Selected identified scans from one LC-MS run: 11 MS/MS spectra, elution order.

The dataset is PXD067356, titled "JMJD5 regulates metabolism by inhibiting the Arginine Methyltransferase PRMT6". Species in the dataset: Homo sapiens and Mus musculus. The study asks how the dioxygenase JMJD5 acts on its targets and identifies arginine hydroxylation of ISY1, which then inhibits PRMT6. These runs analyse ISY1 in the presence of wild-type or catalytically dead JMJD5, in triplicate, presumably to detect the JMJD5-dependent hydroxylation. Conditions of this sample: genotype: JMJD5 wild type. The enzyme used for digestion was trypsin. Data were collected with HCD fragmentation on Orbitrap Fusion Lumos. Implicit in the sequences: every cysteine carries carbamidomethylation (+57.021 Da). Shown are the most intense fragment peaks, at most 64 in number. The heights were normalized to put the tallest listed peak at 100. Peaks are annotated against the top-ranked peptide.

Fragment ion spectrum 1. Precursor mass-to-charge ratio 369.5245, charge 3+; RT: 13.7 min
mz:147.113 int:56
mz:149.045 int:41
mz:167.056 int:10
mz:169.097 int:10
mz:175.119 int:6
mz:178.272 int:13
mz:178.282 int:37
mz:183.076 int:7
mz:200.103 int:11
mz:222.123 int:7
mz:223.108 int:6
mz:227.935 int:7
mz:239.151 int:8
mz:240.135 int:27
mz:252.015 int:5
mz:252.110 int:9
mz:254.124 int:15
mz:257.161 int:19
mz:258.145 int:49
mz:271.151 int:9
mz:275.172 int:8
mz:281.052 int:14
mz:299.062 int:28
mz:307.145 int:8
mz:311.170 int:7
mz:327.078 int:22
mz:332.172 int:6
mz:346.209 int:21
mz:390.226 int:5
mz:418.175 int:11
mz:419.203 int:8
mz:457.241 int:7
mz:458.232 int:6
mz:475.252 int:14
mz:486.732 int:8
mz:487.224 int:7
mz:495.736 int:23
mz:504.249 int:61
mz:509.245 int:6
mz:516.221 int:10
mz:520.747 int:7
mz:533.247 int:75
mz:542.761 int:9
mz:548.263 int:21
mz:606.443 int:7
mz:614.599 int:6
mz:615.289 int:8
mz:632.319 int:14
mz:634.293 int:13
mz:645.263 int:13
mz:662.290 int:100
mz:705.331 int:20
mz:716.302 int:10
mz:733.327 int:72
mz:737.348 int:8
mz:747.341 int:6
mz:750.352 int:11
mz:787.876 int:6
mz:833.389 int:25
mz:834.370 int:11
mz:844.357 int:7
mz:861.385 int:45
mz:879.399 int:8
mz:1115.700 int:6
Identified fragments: NRFD internal 533.247 | y8^2+ 504.249 | y1 147.113 | y2-17 258.145 | y8-17^2+ 495.736 | y3 346.209 | y2-18 257.161 | b5 632.319 | y4 475.252 | RFD internal 419.203 | y2 275.172 | b5-17 615.289 | y6 737.348 | y4-18 457.241
First choice: VNRFDEAQK
Confidence: secure

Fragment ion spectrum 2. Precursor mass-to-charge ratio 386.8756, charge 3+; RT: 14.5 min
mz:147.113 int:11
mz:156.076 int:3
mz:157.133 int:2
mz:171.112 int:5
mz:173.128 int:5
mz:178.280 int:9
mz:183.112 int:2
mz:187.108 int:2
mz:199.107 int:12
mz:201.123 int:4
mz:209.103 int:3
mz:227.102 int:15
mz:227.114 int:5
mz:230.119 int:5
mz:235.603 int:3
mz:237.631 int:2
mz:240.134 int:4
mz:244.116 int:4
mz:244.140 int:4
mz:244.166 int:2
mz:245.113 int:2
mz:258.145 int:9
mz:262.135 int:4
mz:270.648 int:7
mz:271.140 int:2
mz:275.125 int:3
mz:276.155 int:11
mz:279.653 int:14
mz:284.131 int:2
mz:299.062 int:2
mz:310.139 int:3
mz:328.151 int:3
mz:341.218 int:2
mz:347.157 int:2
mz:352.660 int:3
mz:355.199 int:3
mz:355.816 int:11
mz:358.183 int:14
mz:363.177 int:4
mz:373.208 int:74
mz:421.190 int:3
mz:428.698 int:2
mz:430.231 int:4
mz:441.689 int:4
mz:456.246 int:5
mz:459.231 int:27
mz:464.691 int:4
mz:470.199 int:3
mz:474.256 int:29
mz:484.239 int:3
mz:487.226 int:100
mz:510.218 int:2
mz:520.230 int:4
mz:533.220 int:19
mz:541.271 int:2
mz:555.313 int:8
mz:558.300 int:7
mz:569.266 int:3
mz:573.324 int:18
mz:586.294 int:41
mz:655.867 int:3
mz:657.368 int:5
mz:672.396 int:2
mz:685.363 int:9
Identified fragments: b4 487.226 | y3 373.208 | b5 586.294 | y4 474.256 | a4 459.231 | y5 573.324 | PE internal 227.102 | b3 358.183 | TP internal 199.107 | y1 147.113 | y2 276.155 | y2-18 258.145 | b6 685.363 | y5-18 555.313 | a5 558.300 | y4-18 456.246 | VT-28 internal 173.128 | a6 657.368 | TP-28 internal 171.112 | b2-17 227.114 | b4^2+ 244.116 | b2 244.140 | VT internal 201.123 | b4-17 470.199 | b5-17 569.266 | y3-18 355.199 | TPE-18 internal 310.139 | b4-17^2+ 235.603 | TPE internal 328.151 | VT-18 internal 183.112 | y3^2+ 187.108 | y6 672.396 | y4^2+ 237.631
First choice: SRNEVVTPEK
Confidence: secure

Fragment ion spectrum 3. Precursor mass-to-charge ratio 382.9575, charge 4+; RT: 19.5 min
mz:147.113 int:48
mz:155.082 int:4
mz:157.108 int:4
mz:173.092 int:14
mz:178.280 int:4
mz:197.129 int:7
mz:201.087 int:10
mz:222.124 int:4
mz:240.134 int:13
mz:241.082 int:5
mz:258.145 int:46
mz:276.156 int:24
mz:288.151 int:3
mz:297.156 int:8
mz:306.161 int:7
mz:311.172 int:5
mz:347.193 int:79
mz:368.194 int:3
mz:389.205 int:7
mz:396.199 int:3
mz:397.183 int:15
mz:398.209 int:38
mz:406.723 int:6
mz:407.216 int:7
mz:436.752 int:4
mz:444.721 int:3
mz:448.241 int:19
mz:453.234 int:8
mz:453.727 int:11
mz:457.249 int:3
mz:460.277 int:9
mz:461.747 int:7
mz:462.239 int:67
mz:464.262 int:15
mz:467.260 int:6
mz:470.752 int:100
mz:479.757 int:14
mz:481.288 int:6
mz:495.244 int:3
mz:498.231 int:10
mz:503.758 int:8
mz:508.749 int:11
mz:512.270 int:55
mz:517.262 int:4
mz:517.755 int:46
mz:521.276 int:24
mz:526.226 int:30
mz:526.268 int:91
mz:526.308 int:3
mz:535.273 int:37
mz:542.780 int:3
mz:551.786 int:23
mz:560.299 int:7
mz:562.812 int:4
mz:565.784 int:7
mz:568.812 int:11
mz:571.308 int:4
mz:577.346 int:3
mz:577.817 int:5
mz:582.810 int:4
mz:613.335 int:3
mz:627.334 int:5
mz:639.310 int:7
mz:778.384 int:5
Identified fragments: b8-18^2+ 526.268 | y3 347.193 | b7-18^2+ 462.239 | y1 147.113 | y2-18 258.145 | b6-18^2+ 398.209 | b8^2+ 535.273 | b4-18 526.226 | y2 276.156 | b3-18 397.183 | AE-28 internal 173.092 | AE internal 201.087 | y4 460.277 | b6^2+ 407.216 | b5-18 639.310 | y11^3+ 467.260 | b10^2+ 627.334 | b2-18 241.082 | b9-18^2+ 582.810 | y7^2+ 436.752 | y5-17 571.308 | IRQQ internal 526.308
First choice: EEREIRQQLAEK
Confidence: secure

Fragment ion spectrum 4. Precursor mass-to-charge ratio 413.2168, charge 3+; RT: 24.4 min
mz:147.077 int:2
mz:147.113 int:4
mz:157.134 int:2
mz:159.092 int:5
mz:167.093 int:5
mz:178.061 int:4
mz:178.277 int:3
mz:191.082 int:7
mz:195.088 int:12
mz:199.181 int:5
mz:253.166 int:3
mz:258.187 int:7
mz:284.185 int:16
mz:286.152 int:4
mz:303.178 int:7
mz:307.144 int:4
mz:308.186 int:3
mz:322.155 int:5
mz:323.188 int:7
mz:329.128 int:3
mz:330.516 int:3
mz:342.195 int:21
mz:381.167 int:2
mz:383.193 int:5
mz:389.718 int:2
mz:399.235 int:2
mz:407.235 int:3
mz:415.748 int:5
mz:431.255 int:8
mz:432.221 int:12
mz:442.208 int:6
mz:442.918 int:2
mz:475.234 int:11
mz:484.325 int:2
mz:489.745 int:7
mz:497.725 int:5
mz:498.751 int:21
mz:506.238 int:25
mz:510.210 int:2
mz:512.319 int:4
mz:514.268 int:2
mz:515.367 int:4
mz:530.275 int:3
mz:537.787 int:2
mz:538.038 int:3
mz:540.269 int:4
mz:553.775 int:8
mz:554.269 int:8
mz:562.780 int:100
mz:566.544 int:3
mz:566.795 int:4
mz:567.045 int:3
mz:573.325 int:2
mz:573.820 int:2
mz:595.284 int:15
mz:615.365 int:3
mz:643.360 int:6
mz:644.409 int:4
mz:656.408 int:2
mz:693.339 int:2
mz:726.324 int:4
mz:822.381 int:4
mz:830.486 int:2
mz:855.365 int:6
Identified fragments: y8^2+ 562.780 | y7^2+ 506.238 | y4 595.284 | y3 432.221 | y8-17^2+ 554.269 | y8-18^2+ 553.775 | y2 303.178 | b5 643.360 | y6 855.365 | y7-17^2+ 497.725 | a2 199.181 | y2-17 286.152 | b4 512.319 | y5 726.324 | a5 615.365 | LREM internal 530.275 | y1 147.077 | LRE internal 399.235 | a4 484.325
First choice: ILREMYERQ
Confidence: secure

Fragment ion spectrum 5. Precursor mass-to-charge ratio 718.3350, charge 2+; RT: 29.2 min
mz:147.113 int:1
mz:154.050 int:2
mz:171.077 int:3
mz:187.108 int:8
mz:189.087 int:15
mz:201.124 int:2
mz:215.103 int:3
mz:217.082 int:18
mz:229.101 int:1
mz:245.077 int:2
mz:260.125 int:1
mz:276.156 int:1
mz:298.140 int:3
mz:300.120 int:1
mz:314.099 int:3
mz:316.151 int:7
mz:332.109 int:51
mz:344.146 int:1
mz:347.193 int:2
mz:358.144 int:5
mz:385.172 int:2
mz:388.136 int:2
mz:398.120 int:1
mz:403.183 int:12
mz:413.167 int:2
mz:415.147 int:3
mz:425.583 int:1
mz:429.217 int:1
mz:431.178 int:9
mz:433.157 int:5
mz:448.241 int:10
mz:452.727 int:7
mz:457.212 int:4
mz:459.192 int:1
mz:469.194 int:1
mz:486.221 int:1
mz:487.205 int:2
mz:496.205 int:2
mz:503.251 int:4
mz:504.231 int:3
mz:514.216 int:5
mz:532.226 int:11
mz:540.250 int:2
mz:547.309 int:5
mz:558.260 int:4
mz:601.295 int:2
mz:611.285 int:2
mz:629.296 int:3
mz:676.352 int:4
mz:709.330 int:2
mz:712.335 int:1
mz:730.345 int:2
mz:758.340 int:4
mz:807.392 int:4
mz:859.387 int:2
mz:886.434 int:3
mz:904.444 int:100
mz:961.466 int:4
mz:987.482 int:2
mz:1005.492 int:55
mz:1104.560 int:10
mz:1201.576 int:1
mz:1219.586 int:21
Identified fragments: y8 904.444 | y9 1005.492 | b3 332.109 | y11 1219.586 | b2 217.082 | a2 189.087 | a4 403.183 | b5 532.226 | y4 448.241 | y10 1104.560 | b4 431.178 | DV-28 internal 187.108 | DVT internal 316.151 | y8^2+ 452.727 | b5-18 514.216 | y5 547.309 | PME internal 358.144 | y6 676.352 | PMEVT internal 558.260 | y7 807.392 | PMEV internal 457.212 | y9^2+ 503.251 | DVT-18 internal 298.140 | DV internal 215.103 | b3-18 314.099 | PMEVTA internal 629.296 | a5 504.231 | y8-18 886.434 | VT internal 201.124 | y9-18 987.482 | y3 347.193 | precursor-18^2+ 709.330 | ED internal 245.077 | b4-18 413.167 | y11-18^2+ 601.295 | TPME internal 459.192 | y2 276.156 | y1 147.113 | EDV internal 344.146 | y11-18 1201.576 | VTPM internal 429.217 | PM internal 229.101
First choice: SEDVTPMEVTAEK
Confidence: secure

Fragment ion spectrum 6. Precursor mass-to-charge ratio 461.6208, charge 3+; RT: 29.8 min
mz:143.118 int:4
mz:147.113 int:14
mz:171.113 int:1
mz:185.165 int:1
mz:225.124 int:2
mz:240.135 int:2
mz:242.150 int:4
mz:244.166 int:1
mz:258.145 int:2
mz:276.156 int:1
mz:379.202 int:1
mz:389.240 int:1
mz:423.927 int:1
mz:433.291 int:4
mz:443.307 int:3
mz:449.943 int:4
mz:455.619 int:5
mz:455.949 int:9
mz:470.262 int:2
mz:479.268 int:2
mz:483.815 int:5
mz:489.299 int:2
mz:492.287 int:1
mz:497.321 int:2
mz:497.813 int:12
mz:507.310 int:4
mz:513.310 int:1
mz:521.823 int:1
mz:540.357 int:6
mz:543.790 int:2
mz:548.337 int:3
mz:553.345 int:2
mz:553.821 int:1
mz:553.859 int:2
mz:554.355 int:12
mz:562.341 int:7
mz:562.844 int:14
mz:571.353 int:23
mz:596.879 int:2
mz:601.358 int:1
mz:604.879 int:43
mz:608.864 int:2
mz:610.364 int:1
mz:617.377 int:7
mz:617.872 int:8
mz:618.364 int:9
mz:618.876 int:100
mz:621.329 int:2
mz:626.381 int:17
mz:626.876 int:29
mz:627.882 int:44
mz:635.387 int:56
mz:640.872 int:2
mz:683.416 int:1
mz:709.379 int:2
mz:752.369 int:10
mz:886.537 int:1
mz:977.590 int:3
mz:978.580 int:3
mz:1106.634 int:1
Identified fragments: b10^2+ 618.876 | y10^2+ 635.387 | y10-17^2+ 626.876 | y9^2+ 571.353 | y10-18^2+ 626.381 | y1 147.113 | y9-17^2+ 562.844 | b8^2+ 497.813 | b9^2+ 554.355 | precursor-17^3+ 455.949 | precursor-18^3+ 455.619 | b2 242.150 | b7^2+ 433.291 | b8-17 977.590 | b8-17^2+ 489.299 | y2-18 258.145 | b2-17 225.124 | b4 497.321 | b10-17^2+ 610.364 | y8^2+ 521.823 | y8-17^2+ 513.310 | y10^3+ 423.927 | y2 276.156 | y7 886.537 | y3 389.240
First choice: IQVRLVRELEK
Confidence: secure

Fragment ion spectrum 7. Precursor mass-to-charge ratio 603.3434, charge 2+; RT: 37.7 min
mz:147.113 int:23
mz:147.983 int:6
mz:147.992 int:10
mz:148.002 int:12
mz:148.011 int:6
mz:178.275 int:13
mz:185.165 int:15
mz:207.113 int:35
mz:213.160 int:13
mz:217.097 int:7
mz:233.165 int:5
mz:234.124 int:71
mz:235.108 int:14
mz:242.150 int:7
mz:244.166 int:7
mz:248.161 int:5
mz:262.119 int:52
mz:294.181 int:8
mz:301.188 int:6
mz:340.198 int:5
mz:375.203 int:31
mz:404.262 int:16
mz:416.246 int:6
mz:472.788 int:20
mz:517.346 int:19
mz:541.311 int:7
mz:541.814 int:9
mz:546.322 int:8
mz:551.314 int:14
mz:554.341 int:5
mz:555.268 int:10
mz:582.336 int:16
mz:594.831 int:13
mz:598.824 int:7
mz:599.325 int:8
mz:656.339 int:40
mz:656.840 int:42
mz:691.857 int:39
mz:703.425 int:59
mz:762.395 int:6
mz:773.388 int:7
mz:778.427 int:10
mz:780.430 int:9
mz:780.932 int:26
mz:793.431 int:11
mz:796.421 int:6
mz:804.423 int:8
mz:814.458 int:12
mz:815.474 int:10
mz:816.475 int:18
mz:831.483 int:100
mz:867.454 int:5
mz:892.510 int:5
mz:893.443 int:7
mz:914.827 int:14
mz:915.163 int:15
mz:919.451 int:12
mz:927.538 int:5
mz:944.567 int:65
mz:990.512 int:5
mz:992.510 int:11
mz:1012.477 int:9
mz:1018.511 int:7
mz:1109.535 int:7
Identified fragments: y6 831.483 | a2 234.124 | y7 944.567 | y5 703.425 | b2 262.119 | b3 375.203 | y1 147.113 | y7^2+ 472.788 | y4 517.346 | y3 404.262 | precursor-17^2+ 594.831 | y6-17 814.458 | y8^2+ 546.322 | IQWI internal 541.311 | IQ internal 242.150 | y6^2+ 416.246 | y7-17 927.538 | y2 248.161
First choice: NFIQWIRTK
Confidence: secure

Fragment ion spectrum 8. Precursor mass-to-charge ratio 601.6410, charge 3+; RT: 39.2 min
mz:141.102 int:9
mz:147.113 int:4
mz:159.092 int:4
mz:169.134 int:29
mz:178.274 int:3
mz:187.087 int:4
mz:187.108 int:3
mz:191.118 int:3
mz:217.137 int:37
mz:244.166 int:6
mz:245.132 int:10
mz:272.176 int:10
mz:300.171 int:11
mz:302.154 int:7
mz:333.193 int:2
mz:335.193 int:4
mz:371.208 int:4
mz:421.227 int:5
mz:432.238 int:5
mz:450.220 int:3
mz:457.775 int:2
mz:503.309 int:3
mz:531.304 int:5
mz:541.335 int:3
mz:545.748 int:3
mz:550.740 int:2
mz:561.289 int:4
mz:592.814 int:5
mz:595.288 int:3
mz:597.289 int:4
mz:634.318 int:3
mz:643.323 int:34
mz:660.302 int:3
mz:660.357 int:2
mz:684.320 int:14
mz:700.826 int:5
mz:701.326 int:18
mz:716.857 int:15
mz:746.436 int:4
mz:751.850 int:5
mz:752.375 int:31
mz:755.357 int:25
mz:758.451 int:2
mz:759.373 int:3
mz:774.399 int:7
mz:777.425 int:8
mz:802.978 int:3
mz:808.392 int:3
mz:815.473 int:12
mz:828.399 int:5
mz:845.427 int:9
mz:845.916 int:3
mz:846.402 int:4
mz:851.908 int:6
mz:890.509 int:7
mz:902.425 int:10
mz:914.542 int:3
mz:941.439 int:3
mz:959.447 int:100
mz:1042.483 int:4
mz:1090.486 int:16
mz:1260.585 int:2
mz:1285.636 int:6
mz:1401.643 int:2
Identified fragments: y12^2+ 643.323 | y14^2+ 752.375 | y13^2+ 716.857 | b2 300.171 | a2 272.176 | y12 1285.636 | y2 244.166 | y1 147.113 | b3 371.208 | Imm-W 159.092 | y5 541.335 | y12-18^2+ 634.318
First choice: LWAFPSDSSRDLPSPK
Confidence: probable
Likely co-fragmented peptide: LMGFASFDSTK/2 at m/z 602.29, with b2 245.132 | b3 302.154 | y3 335.193 | y4 450.220 | y5 597.289 | y6 684.320 | y7 755.357 | y8 902.425 | y9 959.447 | y10 1090.486

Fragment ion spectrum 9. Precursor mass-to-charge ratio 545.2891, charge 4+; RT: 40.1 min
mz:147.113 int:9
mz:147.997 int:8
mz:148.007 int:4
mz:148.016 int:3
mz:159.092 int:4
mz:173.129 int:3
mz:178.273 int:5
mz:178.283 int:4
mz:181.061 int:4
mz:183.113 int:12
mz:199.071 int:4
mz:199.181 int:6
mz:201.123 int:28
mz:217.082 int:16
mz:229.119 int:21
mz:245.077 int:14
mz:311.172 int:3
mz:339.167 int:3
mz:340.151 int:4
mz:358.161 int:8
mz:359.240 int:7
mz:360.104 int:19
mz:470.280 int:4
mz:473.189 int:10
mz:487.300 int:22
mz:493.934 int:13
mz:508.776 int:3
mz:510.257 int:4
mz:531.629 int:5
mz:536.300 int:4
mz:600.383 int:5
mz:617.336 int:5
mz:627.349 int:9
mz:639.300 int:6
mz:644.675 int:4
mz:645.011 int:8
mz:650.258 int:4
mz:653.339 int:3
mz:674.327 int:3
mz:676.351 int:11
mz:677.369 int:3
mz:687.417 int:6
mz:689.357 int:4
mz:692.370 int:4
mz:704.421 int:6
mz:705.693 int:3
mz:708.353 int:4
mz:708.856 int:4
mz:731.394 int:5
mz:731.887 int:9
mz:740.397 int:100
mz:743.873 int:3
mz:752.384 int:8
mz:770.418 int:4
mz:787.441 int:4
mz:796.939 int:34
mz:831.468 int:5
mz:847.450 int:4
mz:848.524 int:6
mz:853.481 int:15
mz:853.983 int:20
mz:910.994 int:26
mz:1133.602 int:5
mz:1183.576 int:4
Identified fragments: y11^2+ 740.397 | y12^2+ 796.939 | a2 201.123 | y14^2+ 910.994 | b2 229.119 | y13^2+ 13C 853.983 | DED internal 360.104 | DE-28 internal 217.082 | y13^2+ 853.481 | DE internal 245.077 | y11^3+ 493.934 | b4 473.189 | y9^2+ 627.349 | y1 147.113 | y11-17^2+ 731.887 | b3 358.161 | y11-18^2+ 731.394 | y12^3+ 531.629 | b3-18 340.151
First choice: LDEDIIPELRFYRHYAK
Confidence: probable

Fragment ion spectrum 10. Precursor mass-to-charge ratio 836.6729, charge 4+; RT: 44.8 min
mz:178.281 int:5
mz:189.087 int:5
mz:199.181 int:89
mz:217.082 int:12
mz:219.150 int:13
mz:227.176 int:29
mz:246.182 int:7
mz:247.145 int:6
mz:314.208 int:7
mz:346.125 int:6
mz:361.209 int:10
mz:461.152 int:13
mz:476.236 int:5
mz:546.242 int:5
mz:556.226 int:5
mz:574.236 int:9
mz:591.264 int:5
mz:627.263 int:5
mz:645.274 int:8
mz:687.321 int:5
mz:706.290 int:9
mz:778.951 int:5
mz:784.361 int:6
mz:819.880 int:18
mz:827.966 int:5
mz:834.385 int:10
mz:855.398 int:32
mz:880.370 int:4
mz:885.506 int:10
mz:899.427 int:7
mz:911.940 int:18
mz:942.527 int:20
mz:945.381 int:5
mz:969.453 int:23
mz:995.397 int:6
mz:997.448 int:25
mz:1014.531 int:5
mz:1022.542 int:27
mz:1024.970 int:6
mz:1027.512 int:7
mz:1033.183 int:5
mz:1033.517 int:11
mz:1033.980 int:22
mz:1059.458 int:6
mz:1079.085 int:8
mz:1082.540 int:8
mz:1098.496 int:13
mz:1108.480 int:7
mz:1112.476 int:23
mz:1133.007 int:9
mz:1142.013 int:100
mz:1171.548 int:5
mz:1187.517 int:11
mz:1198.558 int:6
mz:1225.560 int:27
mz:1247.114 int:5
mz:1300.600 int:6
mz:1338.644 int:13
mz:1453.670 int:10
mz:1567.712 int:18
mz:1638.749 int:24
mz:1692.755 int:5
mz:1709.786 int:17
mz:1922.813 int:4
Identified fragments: y17^2+ 1022.542 | y16^2+ 942.527 | a2 219.150 | y26^3+ 13C 1033.517 | b10 1187.517 | y15^2+ 885.506 | y18^2+ 1079.085 | b8 899.427 | b11 1300.600 | b9 1059.458 | b2 247.145 | y26^3+ 1033.183 | y13^2+ 778.951
First choice: VFETEHGVCQLCNVNAQELFLRLRDAPK
Confidence: probable

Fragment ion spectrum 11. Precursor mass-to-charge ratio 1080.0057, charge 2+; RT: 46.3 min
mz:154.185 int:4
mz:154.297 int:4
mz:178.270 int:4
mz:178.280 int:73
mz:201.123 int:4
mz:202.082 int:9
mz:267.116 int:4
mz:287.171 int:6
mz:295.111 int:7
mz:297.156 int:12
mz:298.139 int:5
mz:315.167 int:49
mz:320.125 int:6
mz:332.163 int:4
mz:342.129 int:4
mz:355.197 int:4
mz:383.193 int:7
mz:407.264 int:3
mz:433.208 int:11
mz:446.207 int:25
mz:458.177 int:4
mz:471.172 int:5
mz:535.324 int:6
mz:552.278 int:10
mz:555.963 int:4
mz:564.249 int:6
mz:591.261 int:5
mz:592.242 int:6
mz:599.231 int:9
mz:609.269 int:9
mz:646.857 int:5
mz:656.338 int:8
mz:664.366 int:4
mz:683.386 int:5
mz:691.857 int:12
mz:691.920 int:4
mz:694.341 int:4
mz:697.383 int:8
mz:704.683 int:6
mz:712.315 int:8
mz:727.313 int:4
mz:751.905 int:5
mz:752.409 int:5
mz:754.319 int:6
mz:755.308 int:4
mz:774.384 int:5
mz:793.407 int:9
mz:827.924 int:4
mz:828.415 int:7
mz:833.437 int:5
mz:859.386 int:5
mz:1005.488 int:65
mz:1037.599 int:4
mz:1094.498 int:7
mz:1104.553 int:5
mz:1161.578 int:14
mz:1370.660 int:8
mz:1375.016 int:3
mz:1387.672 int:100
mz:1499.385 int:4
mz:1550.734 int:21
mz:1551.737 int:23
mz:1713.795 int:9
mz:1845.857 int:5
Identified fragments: y12 1387.672 | y8 1005.488 | b3 315.167 | b4 446.207 | y13 13C 1551.737 | y13 1550.734 | y10 1161.578 | b3-18 297.156 | b5 609.269 | y14 1713.795 | PDEEQ internal 599.231 | b2 202.082 | y6 793.407 | PDEEQL internal 712.315 | MY internal 295.111 | PEGV internal 383.193 | y4 535.324 | b5-17 592.242 | a3 287.171 | b6-18 754.319 | b5-18 591.261 | y9 1104.553 | b3-17 298.139 | PDEE internal 471.172 | MYY internal 458.177 | b6-17 755.308 | SL internal 201.123 | PDE internal 342.129 | SLM internal 332.163 | MY-28 internal 267.116 | y5 664.366 | y12^2+ 694.341 | y3 407.264
First choice: NSLMYYPEGVPDEEQLFK
Confidence: secure